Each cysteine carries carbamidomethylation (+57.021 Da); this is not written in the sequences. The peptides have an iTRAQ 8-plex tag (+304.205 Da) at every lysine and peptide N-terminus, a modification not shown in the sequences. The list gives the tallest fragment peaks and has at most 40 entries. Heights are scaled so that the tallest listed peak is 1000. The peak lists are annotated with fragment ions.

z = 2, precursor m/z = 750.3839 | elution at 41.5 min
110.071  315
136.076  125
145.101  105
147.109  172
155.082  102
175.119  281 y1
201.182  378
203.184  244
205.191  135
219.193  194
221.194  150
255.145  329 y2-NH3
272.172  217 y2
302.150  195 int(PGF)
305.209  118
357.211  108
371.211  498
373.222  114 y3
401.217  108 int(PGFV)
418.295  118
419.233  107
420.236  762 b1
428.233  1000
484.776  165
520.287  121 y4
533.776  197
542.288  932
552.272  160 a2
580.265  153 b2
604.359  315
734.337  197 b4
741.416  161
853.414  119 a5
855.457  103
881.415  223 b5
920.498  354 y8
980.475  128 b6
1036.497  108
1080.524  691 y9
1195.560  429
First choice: DCPGFVFTPR
Probability correct: 99%
PTMs: only the fixed ones; Molecular formula: C61[13C]7H102N17[15N]O18S; Bond coverage: 8 of 9; Observed mass: 1498.753 Da

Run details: Biological source: Capra hircus. Experimental condition: strain: Anhui white goat; material: ovary; itraq mix: prepubertal and pubertal ovaries. Protein cleavage by trypsin. Note that the instrument was Q Exactive HF.